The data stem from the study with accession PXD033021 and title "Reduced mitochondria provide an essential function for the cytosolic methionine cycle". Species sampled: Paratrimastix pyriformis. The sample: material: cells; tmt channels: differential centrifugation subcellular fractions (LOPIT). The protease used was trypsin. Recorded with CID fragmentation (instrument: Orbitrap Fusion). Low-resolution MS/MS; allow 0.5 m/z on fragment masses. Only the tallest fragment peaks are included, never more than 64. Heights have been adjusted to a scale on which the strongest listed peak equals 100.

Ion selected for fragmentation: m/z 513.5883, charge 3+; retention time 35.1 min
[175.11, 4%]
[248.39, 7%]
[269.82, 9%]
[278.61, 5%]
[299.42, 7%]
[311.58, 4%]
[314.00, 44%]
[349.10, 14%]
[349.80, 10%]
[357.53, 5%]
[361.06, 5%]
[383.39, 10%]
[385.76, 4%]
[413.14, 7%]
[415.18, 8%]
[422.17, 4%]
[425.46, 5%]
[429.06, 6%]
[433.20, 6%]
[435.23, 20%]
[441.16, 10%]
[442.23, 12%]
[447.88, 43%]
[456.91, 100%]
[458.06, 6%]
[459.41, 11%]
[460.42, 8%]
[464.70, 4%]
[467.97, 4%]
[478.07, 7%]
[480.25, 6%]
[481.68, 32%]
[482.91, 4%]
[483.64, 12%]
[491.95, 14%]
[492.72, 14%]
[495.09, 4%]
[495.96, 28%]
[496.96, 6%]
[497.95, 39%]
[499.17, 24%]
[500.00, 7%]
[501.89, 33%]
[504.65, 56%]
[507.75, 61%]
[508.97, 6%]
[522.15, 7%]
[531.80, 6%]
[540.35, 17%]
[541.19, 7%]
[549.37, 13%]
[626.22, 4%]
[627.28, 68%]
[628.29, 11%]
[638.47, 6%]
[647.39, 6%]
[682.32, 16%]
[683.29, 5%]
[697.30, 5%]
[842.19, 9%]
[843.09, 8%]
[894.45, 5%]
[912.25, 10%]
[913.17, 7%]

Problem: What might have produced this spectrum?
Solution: (tmt)-MHQAC(cam)ADLHAR
Confidence: confident

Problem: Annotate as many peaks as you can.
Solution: b3++ (314.00); b4++ (349.10); b1+ (361.06); b5++ (429.06); y8++ (456.91); b6++ (464.70); y4-H2O+ (478.07); y4+ (495.96); y4+ 13C (496.96); b2+ (497.95); parent-H2O+++ (507.75); b7++ (522.15); b3+ (626.22); b4+ (697.30); y7+ (842.19)

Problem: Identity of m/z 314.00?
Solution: The signal at m/z 314.00 is annotated b3++: the first 3 residues (MHQ), charge 2+.

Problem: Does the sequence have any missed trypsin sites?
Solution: Zero missed sites.